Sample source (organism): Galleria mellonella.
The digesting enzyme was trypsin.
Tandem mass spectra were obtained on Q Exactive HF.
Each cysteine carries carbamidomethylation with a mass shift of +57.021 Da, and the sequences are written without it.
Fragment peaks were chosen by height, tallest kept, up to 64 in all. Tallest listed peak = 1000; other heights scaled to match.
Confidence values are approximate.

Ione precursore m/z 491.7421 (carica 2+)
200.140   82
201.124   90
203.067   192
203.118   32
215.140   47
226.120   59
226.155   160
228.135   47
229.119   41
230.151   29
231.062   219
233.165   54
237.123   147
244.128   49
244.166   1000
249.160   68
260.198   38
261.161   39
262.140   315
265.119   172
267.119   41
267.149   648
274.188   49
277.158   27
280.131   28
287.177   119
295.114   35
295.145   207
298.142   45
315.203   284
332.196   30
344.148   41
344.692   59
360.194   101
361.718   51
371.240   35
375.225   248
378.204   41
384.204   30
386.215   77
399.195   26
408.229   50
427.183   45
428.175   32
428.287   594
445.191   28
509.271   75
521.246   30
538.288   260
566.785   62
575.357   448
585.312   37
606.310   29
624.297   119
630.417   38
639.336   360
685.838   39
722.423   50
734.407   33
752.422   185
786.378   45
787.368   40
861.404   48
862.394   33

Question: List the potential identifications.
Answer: DDLTYLDK
Confidence: 99%
Alternatives: none in contention

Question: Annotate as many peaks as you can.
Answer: 262.140 y2, 375.225 y3, 538.288 y4, 639.336 y5, 752.422 y6, 231.062 b2, 344.148 b3, 445.191 b4, 244.128 y2-H2O, 734.407 y6-H2O, 427.183 b4-H2O, 203.067 a2, 360.194 internal-LTY-H2O, 378.204 internal-LTY

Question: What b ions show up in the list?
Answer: b2, b3 and b4.